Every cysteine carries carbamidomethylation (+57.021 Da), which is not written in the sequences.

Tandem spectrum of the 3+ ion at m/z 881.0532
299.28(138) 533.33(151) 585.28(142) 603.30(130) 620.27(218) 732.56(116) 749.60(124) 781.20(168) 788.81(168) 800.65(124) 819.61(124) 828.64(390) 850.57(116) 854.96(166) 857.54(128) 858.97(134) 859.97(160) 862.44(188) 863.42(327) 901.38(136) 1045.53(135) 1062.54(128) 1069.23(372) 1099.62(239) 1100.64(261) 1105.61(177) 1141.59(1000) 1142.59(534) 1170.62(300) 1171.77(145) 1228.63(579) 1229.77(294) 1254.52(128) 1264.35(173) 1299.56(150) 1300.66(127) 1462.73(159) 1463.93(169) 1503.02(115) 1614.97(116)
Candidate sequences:
  QGVLTETATCSACTVENSQVTCQP: 0.60
Precursor neutral mass: 2640.138 Da
Ions assigned:
m/z 819.61: y7
m/z 1062.54: y9
m/z 800.65: b8
m/z 901.38: b9
m/z 854.96: b16++
m/z 1069.23: b20++
m/z 1045.53: y9-NH3
m/z 1462.73: b14-H2O
m/z 1254.52: b23-H2O++

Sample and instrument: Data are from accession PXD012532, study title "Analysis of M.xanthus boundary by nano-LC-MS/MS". Organism of origin: Myxococcus xanthus DK 1622. Experimental condition: strain: DK1622; material: colony cells from interaction zone; medium: CTT agar (1.5%); pairing: wild type with wild type (non-boundary); genotype: wild type. The enzyme used for digestion was trypsin. The instrument was LTQ Orbitrap Velos, and the fragmentation method was CID. Fragment tolerance: 0.5 m/z.